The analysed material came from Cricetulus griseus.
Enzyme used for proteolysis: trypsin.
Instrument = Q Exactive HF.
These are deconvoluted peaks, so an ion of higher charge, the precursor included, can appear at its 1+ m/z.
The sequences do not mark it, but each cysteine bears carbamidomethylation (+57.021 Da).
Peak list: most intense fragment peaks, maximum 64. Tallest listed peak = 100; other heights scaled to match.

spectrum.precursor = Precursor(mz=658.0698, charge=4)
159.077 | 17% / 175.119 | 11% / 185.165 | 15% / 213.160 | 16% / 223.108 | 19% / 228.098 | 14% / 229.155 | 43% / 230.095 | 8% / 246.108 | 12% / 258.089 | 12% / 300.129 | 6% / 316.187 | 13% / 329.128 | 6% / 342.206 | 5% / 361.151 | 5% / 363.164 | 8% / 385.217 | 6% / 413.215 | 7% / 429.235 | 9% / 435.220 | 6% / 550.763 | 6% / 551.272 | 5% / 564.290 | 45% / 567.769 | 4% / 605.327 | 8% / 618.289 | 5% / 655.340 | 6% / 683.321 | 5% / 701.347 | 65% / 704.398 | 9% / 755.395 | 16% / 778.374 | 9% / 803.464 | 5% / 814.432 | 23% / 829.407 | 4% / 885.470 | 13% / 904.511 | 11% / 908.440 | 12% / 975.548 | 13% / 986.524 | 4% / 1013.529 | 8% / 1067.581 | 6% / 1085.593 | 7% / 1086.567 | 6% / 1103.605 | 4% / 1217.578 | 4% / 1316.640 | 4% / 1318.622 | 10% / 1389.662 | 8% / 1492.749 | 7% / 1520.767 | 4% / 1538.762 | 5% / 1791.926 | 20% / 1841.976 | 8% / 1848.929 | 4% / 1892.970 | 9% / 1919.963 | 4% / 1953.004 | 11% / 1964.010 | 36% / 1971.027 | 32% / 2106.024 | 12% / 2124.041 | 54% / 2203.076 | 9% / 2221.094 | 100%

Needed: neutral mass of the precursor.
2628.250 Da, calculated as (m/z − 1.00728) × 4.

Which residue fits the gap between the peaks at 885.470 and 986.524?
A gap of 101.054 fits threonine (T), residue mass 101.048.

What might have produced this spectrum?
SASYPCATPRPGAPETTALHGGFQR, probability 99%

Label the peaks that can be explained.
- y(21), 2221.094
- y(6), 701.347
- y(20), 2124.041
- y(5), 564.290
- y(19), 1964.010
- y(7), 814.432
- y(17), 1791.926
- b(2), 159.077
- b(3)-H2O, 228.098
- y(8), 885.470
- int(PC), 258.089
- y(20)-H2O, 2106.024
- b(3), 246.108
- y(1), 175.119
- y(21)-H2O, 2203.076
- y(18), 1892.970
- int(PC-CO), 230.095
- int(PCA), 329.128
- y(19)^3, 655.340
- y(15), 1538.762
- y(15)-H2O, 1520.767
- y(9), 986.524

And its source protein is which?
Autophagy-related protein 9 (Atg9a, A0A8C2MQ54), residues 761 to 785.